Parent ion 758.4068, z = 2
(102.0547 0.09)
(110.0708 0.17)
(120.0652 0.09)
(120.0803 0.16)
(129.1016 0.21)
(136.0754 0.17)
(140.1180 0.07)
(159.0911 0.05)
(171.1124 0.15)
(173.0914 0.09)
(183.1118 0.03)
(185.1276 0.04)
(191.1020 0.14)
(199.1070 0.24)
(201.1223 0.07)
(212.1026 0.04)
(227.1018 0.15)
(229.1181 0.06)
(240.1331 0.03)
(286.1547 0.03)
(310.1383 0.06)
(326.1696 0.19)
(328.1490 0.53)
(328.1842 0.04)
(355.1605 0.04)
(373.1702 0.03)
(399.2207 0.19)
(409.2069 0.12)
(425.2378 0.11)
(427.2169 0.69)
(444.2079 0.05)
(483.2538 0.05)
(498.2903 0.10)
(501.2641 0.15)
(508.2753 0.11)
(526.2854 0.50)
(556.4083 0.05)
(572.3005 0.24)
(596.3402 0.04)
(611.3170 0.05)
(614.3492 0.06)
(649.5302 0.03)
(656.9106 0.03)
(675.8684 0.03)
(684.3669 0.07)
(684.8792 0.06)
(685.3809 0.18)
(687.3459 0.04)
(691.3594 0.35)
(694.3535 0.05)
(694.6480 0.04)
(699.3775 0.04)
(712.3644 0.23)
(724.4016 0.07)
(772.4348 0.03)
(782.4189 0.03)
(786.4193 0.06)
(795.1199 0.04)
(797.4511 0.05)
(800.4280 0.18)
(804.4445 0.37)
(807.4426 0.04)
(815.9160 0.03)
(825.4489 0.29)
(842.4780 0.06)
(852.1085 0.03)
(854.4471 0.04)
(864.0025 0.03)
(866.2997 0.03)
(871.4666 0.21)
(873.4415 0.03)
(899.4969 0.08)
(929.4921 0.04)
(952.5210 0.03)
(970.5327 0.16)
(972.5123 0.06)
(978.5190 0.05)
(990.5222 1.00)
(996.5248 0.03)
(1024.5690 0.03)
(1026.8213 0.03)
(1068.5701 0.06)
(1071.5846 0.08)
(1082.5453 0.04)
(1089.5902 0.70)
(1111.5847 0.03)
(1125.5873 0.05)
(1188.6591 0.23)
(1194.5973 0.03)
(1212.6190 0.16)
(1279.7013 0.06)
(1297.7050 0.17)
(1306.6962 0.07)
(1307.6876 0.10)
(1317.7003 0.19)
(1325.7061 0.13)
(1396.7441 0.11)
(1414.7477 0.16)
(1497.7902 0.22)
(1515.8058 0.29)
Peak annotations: {"y1-H2O": 102.0547, "y1": 120.0652, "immonium W": 159.0911, "a2": 171.1124, "y2-H2O": 173.0914, "SL-H2O internal": 183.1118, "LA internal": 185.1276, "y2": 191.1020, "b2": 199.1070, "SL internal": 201.1223, "PE internal": 227.1018, "EV internal": 229.1181, "VW internal": 286.1547, "b3-H2O": 310.1383, "PEV internal": 326.1696, "b3": 328.1490, "EVV internal": 328.1842, "DGSL internal": 373.1702, "a4": 399.2207, "b4-H2O": 409.2069, "PEVV internal": 425.2378, "b4": 427.2169, "a5": 498.2903, "b5-H2O": 508.2753, "b5": 526.2854, "PEVVW internal": 611.3170, "a6": 684.3669, "y7": 691.3594, "b6-H2O": 694.3535, "b6": 712.3644, "PEVVWL internal": 724.4016, "a7": 797.4511, "y8": 804.4445, "b7-H2O": 807.4426, "b7": 825.4489, "y9-H2O": 972.5123, "y9": 990.5222, "b9": 1068.5701, "y10-H2O": 1071.5846, "y10": 1089.5902, "b10": 1125.5873, "y11": 1188.6591, "b11": 1212.6190, "a12": 1297.7050, "b12-H2O": 1307.6876, "y12": 1317.7003, "b12": 1325.7061, "b13": 1396.7441, "y13": 1414.7477, "precursor": 1515.8058}
Putative IDs: {"TPEVVWLKDGSLAT": "99%"}
Modified residues: none
Molecular formula: C69H110N16O22
Calculated monoisotopic mass: 1514.7981 Da
Error: +0.7 ppm
Species: Bos taurus
Observed mass: 1514.799 Da
Residues the ladder does not order: K8-D9

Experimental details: The biological material was derived from Bos taurus. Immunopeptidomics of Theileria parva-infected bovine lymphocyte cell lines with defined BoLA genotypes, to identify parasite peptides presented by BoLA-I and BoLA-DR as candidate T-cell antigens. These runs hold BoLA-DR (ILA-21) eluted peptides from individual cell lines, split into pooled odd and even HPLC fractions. No protease was added before measurement.